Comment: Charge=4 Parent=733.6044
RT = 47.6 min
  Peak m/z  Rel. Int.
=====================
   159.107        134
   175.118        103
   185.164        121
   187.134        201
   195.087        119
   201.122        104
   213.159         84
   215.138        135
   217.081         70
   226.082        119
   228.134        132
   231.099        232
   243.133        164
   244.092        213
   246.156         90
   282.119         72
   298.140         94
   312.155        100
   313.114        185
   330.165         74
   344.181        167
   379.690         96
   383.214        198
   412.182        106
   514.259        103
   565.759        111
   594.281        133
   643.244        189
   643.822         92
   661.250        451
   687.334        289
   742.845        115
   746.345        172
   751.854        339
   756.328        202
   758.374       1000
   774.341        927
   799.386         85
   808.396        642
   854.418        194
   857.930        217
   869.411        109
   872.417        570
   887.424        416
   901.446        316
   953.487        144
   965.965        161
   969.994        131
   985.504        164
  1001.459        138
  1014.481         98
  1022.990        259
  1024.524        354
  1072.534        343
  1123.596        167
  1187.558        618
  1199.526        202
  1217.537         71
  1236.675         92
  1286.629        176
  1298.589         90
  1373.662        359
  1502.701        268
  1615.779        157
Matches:
#1 GHSYSEIINESVIESVDSLNPFMHAR [confident, 98%]
Modified residues: none
Error: +0.6 ppm
Matched intensity: 84%
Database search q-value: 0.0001
Protein: Ketol-acid reductoisomerase, chloroplastic (At3g58610, Q05758)
Organism: Arabidopsis thaliana
Precursor neutral mass: 2930.388 Da
Residues whose order the peaks leave open: G1-H2, Y4-E6, P21-F22
What each peak is: 758.374 y6; 774.341 b7; 808.396 y14++; 1187.558 y10; 872.417 y7; 661.250 b6; 887.424 b8; 1373.662 y12; 1072.534 y9; 751.854 y13++; 901.446 y16++; 687.334 y12++; 1502.701 y13; 1022.990 y18++; 857.930 y15++; 244.092 internal-NE; 1199.526 b11-H2O; 756.328 b7-H2O; 383.214 y3; 643.244 b6-H2O; 1286.629 y11; 746.345 a7; 243.133 internal-EI; 985.504 y8; 965.965 y17++; 1615.779 y14; 1001.459 b9; 215.138 internal-EI-CO; 594.281 y10++; 228.134 internal-IN; 185.164 internal-VI-CO; 195.087 b2; 226.082 internal-NE-H2O; 742.845 y13-H2O++; 565.759 b10++; 869.411 b8-H2O; 201.122 internal-SL; 514.259 y4; 175.118 y1; 312.155 internal-SEI-H2O; 1014.481 y18-NH3++; 379.690 y6++; 643.822 y11++; 246.156 y2; 1298.589 b12-H2O; 799.386 y14-H2O++; 213.159 internal-VI; 330.165 internal-SEI; 282.119 b3; 1217.537 b11; 217.081 internal-SE

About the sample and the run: The material is from Arabidopsis thaliana. The sample: strain: PSB-D; material: cell suspension culture. Proteolysis: trypsin. The instrument used was Q Exactive.